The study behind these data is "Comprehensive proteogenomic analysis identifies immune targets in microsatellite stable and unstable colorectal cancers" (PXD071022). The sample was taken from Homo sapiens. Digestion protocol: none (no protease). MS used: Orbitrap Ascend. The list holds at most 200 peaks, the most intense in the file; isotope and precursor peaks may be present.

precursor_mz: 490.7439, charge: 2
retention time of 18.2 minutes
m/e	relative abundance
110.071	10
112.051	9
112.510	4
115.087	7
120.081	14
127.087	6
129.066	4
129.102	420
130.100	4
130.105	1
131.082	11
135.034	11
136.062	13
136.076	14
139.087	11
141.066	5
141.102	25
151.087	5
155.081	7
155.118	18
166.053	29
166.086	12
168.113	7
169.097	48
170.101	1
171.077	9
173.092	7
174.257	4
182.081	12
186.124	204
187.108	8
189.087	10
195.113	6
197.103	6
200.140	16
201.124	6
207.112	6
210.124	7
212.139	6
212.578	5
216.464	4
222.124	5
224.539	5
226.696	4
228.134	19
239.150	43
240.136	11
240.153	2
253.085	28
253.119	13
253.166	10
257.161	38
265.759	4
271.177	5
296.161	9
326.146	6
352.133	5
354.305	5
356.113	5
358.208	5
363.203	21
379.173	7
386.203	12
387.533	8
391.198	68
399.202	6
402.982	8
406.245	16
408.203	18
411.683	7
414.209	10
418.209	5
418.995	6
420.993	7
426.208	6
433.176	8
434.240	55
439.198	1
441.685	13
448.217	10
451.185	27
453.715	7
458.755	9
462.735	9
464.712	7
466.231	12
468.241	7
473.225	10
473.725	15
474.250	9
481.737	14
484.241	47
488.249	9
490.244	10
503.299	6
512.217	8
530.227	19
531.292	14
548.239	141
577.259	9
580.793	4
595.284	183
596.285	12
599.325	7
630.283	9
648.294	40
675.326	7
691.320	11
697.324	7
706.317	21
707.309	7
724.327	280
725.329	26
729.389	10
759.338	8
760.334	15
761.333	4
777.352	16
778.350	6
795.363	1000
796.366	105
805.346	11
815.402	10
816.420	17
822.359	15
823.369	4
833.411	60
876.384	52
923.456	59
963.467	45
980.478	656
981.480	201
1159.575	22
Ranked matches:
1. GKAEGRESF [near certain, 99%]
Mods: none; Monoisotopic mass: 979.4723 Da; Bond coverage: 7 of 8; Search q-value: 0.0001; From protein: Nuclear receptor ROR-gamma (RORC, P51449); Protein positions: 209-217; Species: Homo sapiens; Residues the ladder does not order: G5-R6
Identified fragments: 120.08 -> imm(F), 166.09 -> y1, 168.11 -> b2-H2O, 169.10 -> b2-NH3, 170.10 -> b2-NH3 13C, 186.12 -> b2, 200.14 -> int. KA, 239.15 -> b3-H2O, 240.14 -> b3-NH3, 240.15 -> b3-H2O 13C, 253.12 -> y2, 257.16 -> b3, 358.21 -> a4, 386.20 -> b4, 399.20 -> b8-H2O++, 408.20 -> b8++, 414.21 -> int. AEGR, 453.72 -> y8-NH3++, 481.74 -> prec-H2O++, 595.28 -> y5, 596.29 -> y5 13C, 599.33 -> b6, 706.32 -> y6-H2O, 724.33 -> y6, 725.33 -> y6 13C, 777.35 -> y7-H2O, 778.35 -> y7-H2O 13C, 795.36 -> y7, 796.37 -> y7 13C, 815.40 -> b8, 923.46 -> y8, 980.48 -> prec, 981.48 -> prec 13C